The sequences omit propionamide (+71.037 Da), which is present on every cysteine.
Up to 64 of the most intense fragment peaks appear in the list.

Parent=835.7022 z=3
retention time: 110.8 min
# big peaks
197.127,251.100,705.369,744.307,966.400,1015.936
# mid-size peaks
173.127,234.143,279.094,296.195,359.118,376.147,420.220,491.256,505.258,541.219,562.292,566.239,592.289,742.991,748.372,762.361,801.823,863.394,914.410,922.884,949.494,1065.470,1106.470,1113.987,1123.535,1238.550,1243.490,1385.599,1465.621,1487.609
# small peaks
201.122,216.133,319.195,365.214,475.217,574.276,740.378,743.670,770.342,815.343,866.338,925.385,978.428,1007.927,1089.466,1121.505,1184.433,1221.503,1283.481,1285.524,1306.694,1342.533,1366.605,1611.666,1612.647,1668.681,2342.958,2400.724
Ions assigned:
y_2 +SK	234.14
y_3 +W	420.22
y_4 +A	491.26
y_5 +A	562.29
y_6 +W	748.37
y_7 +D	863.39
y_8 +D	978.43
y_9 +Q	1106.47
y_10 +D(+21.98)	1243.49
y_12 +PF	1487.61
y_12++	744.31
y_13++ +D	801.82
y_14++ +E	866.34
y_15++ +I	922.88
y_16++ +S	966.40
y_17++ +V	1015.94
y_18++ +V	1065.47
y_19++ +P	1113.99
b_2 +DY	279.09
b_3 +P	376.15
b_4 +V	475.22
b_5 +V	574.28
y_2-H2O	216.13
y_9-NH3	1089.47
a_2	251.10
internal-SI-CO	173.13
internal-PV	197.13
internal-SI	201.12
internal-PVV	296.20
internal-QDD	359.12
Likeliest peptide: DYPVVSIEDPFDQDDWAAWSK with a sodium ion in place of a proton (+21.982 Da); the site is not settled [90%]
Source protein: Gamma-enolase (ENO2, P09104); Protein positions: 286-306; Protein's organism: Homo sapiens

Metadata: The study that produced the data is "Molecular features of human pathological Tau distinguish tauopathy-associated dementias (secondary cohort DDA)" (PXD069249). The origin of the sample is Homo sapiens. Recorded for this sample: material: brain tissue, Brodmann area 39; extract: sarkosyl-insoluble fraction; clinical group: Pick's disease. The protease here was trypsin. Fragmentation was carried out by HCD, with Q Exactive HF as the instrument.